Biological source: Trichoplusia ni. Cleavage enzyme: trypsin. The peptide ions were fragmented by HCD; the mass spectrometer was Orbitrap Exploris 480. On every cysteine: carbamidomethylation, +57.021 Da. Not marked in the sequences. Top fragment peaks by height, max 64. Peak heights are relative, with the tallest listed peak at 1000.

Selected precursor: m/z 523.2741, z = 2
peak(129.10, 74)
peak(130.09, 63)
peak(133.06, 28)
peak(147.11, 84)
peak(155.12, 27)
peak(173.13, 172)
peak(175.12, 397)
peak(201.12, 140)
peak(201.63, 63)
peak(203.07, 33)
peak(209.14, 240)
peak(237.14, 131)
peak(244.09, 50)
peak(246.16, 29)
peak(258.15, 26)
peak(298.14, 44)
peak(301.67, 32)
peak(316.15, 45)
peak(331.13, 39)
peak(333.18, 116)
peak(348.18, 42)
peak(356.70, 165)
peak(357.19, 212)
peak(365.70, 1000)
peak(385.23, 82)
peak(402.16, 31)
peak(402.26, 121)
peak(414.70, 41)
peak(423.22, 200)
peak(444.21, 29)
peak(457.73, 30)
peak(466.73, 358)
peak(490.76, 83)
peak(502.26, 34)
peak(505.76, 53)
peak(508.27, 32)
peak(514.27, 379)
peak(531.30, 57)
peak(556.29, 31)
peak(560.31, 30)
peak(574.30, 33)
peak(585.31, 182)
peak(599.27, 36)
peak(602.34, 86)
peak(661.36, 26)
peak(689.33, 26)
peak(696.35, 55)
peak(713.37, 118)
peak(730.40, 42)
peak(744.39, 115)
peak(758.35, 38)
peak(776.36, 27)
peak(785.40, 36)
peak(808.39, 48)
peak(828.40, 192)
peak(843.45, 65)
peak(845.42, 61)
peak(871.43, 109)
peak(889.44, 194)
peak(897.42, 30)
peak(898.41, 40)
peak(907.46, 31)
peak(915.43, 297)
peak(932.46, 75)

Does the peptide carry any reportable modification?
None to report.

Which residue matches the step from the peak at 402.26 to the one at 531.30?
Observed difference: 129.04. Matching residue: glutamate (E). Residue mass: 129.04.

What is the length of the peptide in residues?
9 amino acid residues.

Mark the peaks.
175.12 [y1 +R], 402.26 [y3 +AR], 531.30 [y4 +E], 602.34 [y5 +A], 301.67 [y5++], 730.40 [y6 +Q], 365.70 [y6++], 845.42 [y7 +D], 423.22 [y7++], 932.46 [y8 +S], 466.73 [y8++], 201.12 [b2 +LS], 316.15 [b3 +D], 444.21 [b4 +Q], 871.43 [b8], 385.23 [y3-NH3], 585.31 [y5-NH3], 713.37 [y6-NH3], 356.70 [y6-H2O++], 357.19 [y6-NH3++], 828.40 [y7-NH3], 414.70 [y7-NH3++], 915.43 [y8-NH3], 457.73 [y8-H2O++], 298.14 [b3-H2O], 173.13 [a2], 514.27 [precursor-H2O++], 203.07 [internal SD], 244.09 [internal DQ], 331.13 [internal SDQ], 402.16 [internal SDQA]

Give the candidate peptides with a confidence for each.
LSDQAEARR
Match confidence: very strong, 99%